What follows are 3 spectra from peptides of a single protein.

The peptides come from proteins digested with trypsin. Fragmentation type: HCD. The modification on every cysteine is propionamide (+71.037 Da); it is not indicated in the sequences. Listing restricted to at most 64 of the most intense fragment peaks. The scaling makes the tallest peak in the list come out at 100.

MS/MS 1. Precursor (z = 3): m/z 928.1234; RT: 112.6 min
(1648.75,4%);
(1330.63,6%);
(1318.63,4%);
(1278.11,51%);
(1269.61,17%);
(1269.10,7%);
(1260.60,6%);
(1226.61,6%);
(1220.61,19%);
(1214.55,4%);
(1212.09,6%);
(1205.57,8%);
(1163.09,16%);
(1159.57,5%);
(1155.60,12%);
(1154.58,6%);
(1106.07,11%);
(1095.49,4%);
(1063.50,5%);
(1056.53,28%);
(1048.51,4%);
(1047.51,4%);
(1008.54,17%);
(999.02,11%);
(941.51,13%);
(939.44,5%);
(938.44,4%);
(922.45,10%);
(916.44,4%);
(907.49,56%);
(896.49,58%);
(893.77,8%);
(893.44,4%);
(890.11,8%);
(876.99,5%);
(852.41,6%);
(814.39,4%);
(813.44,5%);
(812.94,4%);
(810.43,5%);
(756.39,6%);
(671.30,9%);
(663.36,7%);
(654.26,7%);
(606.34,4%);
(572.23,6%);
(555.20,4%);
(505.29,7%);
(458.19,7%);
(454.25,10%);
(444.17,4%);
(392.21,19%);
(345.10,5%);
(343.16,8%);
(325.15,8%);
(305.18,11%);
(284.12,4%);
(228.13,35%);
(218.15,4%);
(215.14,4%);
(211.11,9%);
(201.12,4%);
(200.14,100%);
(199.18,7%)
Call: NLDDNVDDEKLREAFTPFGTISSAK [very high]
Fragment matches:
ion	m/z
a2	200.14
y2-NH3	201.12
b2-NH3	211.11
internal TI	215.14
y2	218.15
b2	228.13
y3	305.18
b3-H2O	325.15
b3	343.16
internal DDN	345.10
y4	392.21
internal DDNV	444.17
y9++	454.25
b4	458.19
y5	505.29
b5-NH3	555.20
b5	572.23
y6	606.34
b6-NH3	654.26
y7	663.36
b6	671.30
y14++	756.39
y8	810.43
y15++	812.94
y15++ iso1	813.44
b14++	814.39
y23+++	852.41
y16++	876.99
y24+++	890.11
y9	907.49
precursor-NH3+++	922.45
b16++	938.44
y17++	941.51
y18++	999.02
y10	1008.54
y19-H2O++	1047.51
y19++	1056.53
y20++	1106.07
y21-NH3++	1154.58
y11	1155.60
y21++	1163.09
y22-NH3++	1212.09
y22++	1220.61
y23-H2O++	1269.10
y23-NH3++	1269.61
y23++	1278.11
b24++	1318.63

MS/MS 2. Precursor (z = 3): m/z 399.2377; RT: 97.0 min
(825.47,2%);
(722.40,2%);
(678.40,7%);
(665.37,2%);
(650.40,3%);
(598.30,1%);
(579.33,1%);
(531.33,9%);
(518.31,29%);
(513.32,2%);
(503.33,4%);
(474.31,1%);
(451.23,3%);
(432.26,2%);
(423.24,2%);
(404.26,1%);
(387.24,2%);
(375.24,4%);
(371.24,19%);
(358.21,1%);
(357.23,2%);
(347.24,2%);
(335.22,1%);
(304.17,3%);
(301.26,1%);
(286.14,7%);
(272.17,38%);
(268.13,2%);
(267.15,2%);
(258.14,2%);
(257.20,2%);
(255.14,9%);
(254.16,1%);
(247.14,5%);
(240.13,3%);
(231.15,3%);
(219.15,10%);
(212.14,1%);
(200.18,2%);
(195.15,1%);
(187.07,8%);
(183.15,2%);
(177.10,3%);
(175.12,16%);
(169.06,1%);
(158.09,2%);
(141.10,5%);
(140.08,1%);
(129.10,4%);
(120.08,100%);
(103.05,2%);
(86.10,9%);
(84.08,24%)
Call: KVFVGFFVPR [very high]
Fragment matches:
ion	m/z
imm(K-NH3)	84.08
imm(F)	120.08
y1-NH3	158.09
y1	175.12
a2	200.18
internal VF-CO	219.15
internal VF	247.14
y2-H2O	254.16
y2-NH3	255.14
y2	272.17
internal FVG	304.17
a3	347.24
b3-H2O	357.23
b3-NH3	358.21
y3	371.24
b3	375.24
internal FVGF	451.23
b4	474.31
a5	503.33
b5-H2O	513.32
y4	518.31
b5	531.33
a6	650.40
y5	665.37
b6	678.40
y6	722.40
b7	825.47

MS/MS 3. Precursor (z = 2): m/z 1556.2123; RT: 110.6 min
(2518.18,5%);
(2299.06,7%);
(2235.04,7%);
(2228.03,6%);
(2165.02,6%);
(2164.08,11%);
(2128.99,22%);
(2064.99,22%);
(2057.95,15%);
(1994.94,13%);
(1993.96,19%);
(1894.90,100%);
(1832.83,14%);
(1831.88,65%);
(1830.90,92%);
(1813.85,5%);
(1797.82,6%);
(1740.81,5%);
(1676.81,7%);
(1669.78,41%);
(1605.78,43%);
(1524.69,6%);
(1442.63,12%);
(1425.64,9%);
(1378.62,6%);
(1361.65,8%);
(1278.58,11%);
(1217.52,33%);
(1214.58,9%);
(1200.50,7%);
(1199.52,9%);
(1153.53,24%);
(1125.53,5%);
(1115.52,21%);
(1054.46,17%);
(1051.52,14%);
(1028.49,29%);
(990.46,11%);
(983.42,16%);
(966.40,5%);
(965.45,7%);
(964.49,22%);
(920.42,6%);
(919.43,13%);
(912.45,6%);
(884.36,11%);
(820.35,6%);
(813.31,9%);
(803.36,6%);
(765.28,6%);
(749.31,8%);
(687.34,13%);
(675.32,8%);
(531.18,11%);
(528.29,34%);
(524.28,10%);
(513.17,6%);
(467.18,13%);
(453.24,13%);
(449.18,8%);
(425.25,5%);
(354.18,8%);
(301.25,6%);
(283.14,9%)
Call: GPDGGM(ox)PGQAVAYPGAPFFYSPQQM(ox)PQQR [very high]
Fragment matches:
ion	m/z
internal PGQ	283.14
internal PQQ	354.18
internal PGQAV	453.24
b6-CH4SO	467.18
b6-H2O	513.17
internal PGQAVA	524.28
y4	528.29
b6	531.18
y5	675.32
b9-CH4SO	749.31
b9	813.31
b10-CH4SO	820.35
b10	884.36
y8-CH4SO	964.49
b11-NH3	966.40
b11	983.42
b12-CH4SO	990.46
y8	1028.49
y9-CH4SO	1051.52
b12	1054.46
y9	1115.52
b13-CH4SO	1153.53
b13-H2O	1199.52
b13-NH3	1200.50
y10-CH4SO	1214.58
b13	1217.52
y10	1278.58
y11-CH4SO	1361.65
y11	1425.64
b16	1442.63
y13-CH4SO	1605.78
y13	1669.78
y14-CH4SO	1676.81
y14	1740.81
y15	1797.82
y16	1894.90
y17	2057.95
y18-CH4SO	2064.99
y18	2128.99
y19	2228.03
y20	2299.06

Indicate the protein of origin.
Polyadenylate-binding protein (PANT1444_LOCUS11531, A0A7S0ETD6, Phaeocystis antarctica).

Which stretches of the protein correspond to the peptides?
KVFVGFFVPR (112-121), NLDDNVDDEKLREAFTPFGTISSAK (244-268), GPDGGMPGQAVAYPGAPFFYSPQQMPQQR (341-369).

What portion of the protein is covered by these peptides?
64 of its 572 residues (11%).